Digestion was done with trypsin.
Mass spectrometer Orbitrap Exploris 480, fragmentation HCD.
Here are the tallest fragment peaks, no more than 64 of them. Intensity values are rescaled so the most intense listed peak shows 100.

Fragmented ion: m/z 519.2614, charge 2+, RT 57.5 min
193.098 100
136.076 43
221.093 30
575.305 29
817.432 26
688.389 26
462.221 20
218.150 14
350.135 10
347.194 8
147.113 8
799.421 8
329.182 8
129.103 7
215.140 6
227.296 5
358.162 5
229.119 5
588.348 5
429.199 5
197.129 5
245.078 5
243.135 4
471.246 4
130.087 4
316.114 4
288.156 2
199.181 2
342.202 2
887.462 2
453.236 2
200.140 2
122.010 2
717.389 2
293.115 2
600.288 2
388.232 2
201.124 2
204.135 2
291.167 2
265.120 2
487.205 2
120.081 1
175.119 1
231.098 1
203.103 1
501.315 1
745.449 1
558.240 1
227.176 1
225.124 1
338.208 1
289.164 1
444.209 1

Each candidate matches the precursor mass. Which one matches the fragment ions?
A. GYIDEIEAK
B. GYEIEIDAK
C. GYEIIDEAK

C - GYEIIDEAK. Matched b and y ions by option: 5 for A, 8 for B and 10 for C.

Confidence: 0.99
Marked peaks:
147.113  y1
218.150  y2
347.194  y3
462.221  y4
575.305  y5
288.156  y5^2
688.389  y6
817.432  y7
221.093  b2
350.135  b3
129.103  y1-H2O
130.087  y1-NH3
200.140  y2-H2O
201.124  y2-NH3
329.182  y3-H2O
444.209  y4-H2O
799.421  y7-H2O
193.098  a2
199.181  int. II-CO
215.140  int. EI-CO
225.124  int. EI-H2O
227.176  int. II
229.119  int. ID
243.135  int. EI
245.078  int. DE
265.120  int. YE-CO
293.115  int. YE
316.114  int. DEA
342.202  int. IID
358.162  int. IDE
429.199  int. IDEA
471.246  int. EIID
136.076  imm. Y